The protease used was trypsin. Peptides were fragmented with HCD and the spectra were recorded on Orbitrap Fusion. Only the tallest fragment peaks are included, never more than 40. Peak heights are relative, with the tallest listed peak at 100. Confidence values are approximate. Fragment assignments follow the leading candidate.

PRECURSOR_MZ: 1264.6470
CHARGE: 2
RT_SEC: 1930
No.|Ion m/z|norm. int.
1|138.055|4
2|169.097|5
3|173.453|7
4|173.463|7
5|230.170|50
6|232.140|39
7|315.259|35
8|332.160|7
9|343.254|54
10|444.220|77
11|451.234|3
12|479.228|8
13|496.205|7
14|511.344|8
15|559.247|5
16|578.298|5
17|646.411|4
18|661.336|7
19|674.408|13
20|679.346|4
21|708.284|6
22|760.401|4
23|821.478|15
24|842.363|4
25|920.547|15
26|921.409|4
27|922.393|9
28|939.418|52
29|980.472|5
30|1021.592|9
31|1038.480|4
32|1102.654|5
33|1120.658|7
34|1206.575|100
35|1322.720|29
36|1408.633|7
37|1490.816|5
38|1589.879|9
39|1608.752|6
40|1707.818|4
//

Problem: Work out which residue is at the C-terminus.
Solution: Residue: arginine (R).

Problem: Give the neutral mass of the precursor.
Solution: 2527.279 Da, from (m/z − 1.00728) × 2.

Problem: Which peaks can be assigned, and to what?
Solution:
PA internal: 169.097
tag ion: 230.170
y2+: 232.140
a1+: 315.259
PAY internal: 332.160
b1+: 343.254
y4+: 444.220
PAYF internal: 479.228
PPGED internal: 496.205
b3+: 511.344
y5+: 559.247
PAYFV internal: 578.298
a4+: 646.411
b4+: 674.408
PAYFVT internal: 679.346
b5+: 821.478
y8+: 842.363
b6+: 920.547
y9-H2O+: 921.409
y9-NH3+: 922.393
y9+: 939.418
b7+: 1021.592
y10+: 1038.480
b8-H2O+: 1102.654
b8+: 1120.658
y12+: 1206.575
b10+: 1322.720
y14+: 1408.633
b12+: 1490.816
b13+: 1589.879
y16+: 1608.752
y17+: 1707.818

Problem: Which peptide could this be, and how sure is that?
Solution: [TMT6plex]-IPAYFVTVSDPAVPPGEDPDGR
P(correct): 99%

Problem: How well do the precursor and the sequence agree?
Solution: Theory gives m/z 1264.6472; the error is then -0.1 ppm.

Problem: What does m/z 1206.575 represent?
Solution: m/z 1206.575 is y12+: the last 12 residues (PAVPPGEDPDGR), charge 1+.

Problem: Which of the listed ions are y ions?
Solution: y2, y4, y5, y8, y9, y10, y12, y14, y16 and y17.